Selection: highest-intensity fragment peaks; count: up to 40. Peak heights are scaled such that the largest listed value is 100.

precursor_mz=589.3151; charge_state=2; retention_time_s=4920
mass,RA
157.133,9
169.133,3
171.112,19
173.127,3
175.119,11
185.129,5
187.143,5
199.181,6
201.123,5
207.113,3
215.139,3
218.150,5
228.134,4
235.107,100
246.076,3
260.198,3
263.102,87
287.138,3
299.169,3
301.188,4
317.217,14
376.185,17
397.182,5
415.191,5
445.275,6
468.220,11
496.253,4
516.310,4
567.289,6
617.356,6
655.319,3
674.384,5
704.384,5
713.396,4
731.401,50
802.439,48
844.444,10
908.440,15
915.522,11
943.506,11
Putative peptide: DFLAGGTAGAVAK
Confidence: near certain, 99%
PTMs: none
Chemical formula: C52H84N14O17
Calculated monoisotopic mass: 1176.6139 Da
Mass error: +1.5 ppm
Matched intensity: 77%
Bond coverage: 9 of 12
Measured neutral mass: 1176.616 Da
Order taken from the database: D1-F2, G9-A10, A12-K13
Interpreted peaks:
- 218.150: y2
- 317.217: y3
- 445.275: y5
- 516.310: y6
- 617.356: y7
- 674.384: y8
- 731.401: y9
- 802.439: y10
- 915.522: y11
- 263.102: b2
- 376.185: b3
- 201.123: y2-NH3
- 713.396: y9-H2O
- 235.107: a2
- 157.133: internal-LA-CO
- 171.112: internal-AV
- 185.129: internal-LA
- 228.134: internal-GAV
- 299.169: internal-LAGG

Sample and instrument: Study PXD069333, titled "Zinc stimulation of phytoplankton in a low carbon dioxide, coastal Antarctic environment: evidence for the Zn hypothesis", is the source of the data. Recorded for this sample: organism: marine phytoplankton community (marine metagenome); material: seawater particulate biomass on GFF filter; setting: coastal Antarctic surface ocean, shipboard incubation; treatment: unamended control. Digestion: trypsin. Mass spectrometer used: Orbitrap Fusion.